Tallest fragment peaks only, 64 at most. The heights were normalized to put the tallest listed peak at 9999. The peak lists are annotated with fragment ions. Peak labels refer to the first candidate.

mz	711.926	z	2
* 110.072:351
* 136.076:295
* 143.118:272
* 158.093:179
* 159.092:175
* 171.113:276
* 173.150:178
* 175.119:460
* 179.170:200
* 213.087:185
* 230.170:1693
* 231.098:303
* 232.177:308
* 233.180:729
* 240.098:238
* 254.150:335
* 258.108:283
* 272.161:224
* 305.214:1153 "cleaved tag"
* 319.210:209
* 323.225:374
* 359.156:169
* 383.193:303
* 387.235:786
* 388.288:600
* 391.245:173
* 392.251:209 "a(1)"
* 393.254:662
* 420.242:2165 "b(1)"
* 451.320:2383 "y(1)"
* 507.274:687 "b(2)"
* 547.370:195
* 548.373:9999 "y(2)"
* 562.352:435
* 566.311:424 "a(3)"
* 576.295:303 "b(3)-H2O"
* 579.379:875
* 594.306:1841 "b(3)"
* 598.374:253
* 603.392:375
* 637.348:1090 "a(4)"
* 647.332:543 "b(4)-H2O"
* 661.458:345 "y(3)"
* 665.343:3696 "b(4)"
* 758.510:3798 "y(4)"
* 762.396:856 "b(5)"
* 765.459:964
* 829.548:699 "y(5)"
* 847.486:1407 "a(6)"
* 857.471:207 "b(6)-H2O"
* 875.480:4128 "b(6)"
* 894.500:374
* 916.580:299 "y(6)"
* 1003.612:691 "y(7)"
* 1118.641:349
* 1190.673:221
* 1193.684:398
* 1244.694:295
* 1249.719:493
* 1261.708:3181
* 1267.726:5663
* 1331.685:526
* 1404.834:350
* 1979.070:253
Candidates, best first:
  [TMTpro]-DSSAPLPK[TMTpro] (0.99)
PTMs: a TMTpro tag on the N-terminus and a TMTpro tag on K8; Intensity explained: 59%; Bond coverage: 7 of 7; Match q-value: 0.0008; From protein: Myosin phosphatase Rho-interacting protein isoform X1 (MPRIP, A0A9F5IQG0); Position in protein: 673-680; Stretches of unproven order: none

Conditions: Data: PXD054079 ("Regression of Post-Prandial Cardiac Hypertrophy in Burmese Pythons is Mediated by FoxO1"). The sample material stems from Python bivittatus. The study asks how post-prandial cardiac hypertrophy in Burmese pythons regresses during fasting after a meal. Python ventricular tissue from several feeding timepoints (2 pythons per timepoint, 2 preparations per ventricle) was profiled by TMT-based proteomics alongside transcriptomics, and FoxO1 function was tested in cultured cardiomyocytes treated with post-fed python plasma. Recorded for this sample: material: heart ventricle tissue; mixed: pooled feeding timepoints (TMT multiplex). The peptides come from proteins digested with trypsin. The measurements were made on Q Exactive HF-X. Fragment m/z values are singly charged equivalents where a charge could be assigned, and as recorded otherwise.